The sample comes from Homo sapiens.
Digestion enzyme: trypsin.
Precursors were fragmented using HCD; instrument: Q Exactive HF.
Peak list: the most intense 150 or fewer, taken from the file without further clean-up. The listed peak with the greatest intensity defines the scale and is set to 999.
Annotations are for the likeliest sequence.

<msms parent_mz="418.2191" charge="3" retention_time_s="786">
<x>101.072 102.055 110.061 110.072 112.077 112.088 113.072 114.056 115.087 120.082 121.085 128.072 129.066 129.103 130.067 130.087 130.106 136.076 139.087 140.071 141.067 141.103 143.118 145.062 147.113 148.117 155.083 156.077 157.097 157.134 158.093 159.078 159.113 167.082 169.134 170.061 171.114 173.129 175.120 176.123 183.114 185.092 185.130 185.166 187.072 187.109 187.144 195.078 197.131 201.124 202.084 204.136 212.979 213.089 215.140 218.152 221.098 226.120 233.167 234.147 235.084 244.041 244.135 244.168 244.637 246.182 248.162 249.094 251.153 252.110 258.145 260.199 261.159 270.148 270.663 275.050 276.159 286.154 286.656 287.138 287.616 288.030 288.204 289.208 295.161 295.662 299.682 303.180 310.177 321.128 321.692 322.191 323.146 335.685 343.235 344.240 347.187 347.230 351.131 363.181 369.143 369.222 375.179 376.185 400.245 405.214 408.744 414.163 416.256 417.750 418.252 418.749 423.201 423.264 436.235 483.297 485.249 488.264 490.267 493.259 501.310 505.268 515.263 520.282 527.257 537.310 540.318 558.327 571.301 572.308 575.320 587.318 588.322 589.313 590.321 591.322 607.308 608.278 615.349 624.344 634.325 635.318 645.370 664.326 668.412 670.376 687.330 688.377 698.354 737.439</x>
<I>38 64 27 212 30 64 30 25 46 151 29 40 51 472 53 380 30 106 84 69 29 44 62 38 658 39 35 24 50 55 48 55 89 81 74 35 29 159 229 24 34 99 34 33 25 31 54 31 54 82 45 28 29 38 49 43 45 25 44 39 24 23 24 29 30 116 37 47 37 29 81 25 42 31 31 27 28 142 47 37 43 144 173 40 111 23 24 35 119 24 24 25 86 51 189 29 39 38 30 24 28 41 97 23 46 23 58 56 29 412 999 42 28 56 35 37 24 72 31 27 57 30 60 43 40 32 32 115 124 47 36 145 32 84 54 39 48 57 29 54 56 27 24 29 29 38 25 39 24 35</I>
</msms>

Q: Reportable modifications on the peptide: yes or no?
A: No.

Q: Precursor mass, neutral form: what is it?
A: Mass (neutral) 1251.635 Da, computed as (m/z − 1.00728) × 3.

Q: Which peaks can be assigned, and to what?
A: 147.11 is y1 | 246.18 is y2 | 343.24 is y3 | 501.31 is y5 | 251.15 is y5++ | 558.33 is y6 | 645.37 is y7 | 323.15 is b3 | 436.24 is b4 | 493.26 is b5 | 608.28 is b6 | 129.10 is y1-H2O | 130.09 is y1-NH3 | 483.30 is y5-H2O | 540.32 is y6-H2O | 270.66 is y6-H2O++ | 158.09 is a2 | 202.08 is internal SGG | 423.20 is internal HLGD | 110.07 is immonium H | 130.11 is y1-H2O isotope | 148.12 is y1 isotope | 344.24 is y3 isotope

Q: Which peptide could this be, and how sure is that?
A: ANHLGDSGGTPVK, probability 0.99

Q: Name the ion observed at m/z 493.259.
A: The identity of the m/z 493.259 peak is b5: the first 5 residues (ANHLG), charge 1+.

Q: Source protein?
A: TBC1 domain family member 1 (TBC1D1, Q86TI0), residues 643 to 655.